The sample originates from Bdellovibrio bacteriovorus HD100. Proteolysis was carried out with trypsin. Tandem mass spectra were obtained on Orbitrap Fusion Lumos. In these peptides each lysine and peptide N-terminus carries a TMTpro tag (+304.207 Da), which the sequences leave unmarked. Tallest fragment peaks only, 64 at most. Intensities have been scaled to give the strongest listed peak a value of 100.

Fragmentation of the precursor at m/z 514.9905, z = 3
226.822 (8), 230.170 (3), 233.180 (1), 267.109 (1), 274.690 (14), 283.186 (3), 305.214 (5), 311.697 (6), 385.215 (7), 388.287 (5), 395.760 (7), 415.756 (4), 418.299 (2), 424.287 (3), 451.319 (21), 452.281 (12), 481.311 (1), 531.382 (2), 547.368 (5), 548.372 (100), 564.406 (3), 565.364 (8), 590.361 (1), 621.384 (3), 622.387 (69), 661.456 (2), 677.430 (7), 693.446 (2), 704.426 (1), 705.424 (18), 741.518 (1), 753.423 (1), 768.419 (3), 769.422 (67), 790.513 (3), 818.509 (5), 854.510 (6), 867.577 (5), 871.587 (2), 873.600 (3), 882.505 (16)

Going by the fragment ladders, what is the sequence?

In neutral form, the 3+ precursor at m/z 514.9905 has a mass of 1541.950 Da.

From a start of water plus a proton (19.018), the y ions read from the C-terminal end:
y1 451.319: +432.301 = K(+304.21)
y2 548.372: +97.053 = P
y3 661.456: +113.084 = L/I
From the last y ion to the intact peptide (MH+): 881.50 = a gap (residues unknown)

b fragments, read from the N-terminus, starting with one proton (1.007):
b1 452.281: +451.274 = F with the terminal +304.21
b2 565.364: +113.083 = L/I
b3 622.387: +57.023 = G
b4 769.422: +147.035 = M(+15.99)
b5 882.505: +113.083 = L/I
Spacing between the final b ion and MH+ minus water: 642.44 = a gap (residues unknown)

We match the spectrum to FLGM[+15.9949]IIPK, calculated mass 1541.950 Da. Note that the steps do not separate L from I.

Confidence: 99%
Fragment annotation: {"451.319": "y1", "548.372": "y2", "274.690": "y2++", "661.456": "y3", "452.281": "b1", "565.364": "b2", "622.387": "b3", "769.422": "b4", "882.505": "b5", "705.424": "b4-CH4SO", "818.509": "b5-CH4SO", "424.287": "a1", "854.510": "a5", "305.214": "cleaved tag"}